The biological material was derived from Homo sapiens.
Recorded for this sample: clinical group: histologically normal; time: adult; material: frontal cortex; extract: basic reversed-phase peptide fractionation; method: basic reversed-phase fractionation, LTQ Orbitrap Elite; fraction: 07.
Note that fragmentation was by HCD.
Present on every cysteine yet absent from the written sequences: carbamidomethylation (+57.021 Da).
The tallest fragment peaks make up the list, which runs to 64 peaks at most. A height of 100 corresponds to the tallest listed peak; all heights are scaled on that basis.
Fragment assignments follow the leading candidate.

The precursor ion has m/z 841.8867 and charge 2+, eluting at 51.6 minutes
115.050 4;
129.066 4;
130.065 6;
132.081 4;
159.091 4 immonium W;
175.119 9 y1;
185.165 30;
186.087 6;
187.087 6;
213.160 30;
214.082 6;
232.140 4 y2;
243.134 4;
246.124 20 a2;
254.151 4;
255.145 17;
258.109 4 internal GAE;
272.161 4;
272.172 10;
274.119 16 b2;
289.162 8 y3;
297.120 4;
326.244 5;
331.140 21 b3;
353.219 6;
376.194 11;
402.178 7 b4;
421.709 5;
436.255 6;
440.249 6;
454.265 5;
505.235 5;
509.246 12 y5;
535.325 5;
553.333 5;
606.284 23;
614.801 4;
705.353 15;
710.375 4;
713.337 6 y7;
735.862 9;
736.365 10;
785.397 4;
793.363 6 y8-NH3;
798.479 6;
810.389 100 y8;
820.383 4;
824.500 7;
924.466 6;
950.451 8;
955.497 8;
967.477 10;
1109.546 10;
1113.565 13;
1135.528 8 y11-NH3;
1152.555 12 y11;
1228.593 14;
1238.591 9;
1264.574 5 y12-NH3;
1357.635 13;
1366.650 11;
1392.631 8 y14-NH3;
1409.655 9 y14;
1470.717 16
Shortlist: {"SWGAEGQ[Deamidated]RPGFGYGGR": "60%", "SWGAEGQR[Deamidated]PGFGYGGR": "40%"}
Too few site-determining ions to place the modification firmly.
Protein: Myelin basic protein (MBP, P02686)
Location: 249-264
Neutral mass: 1681.759 Da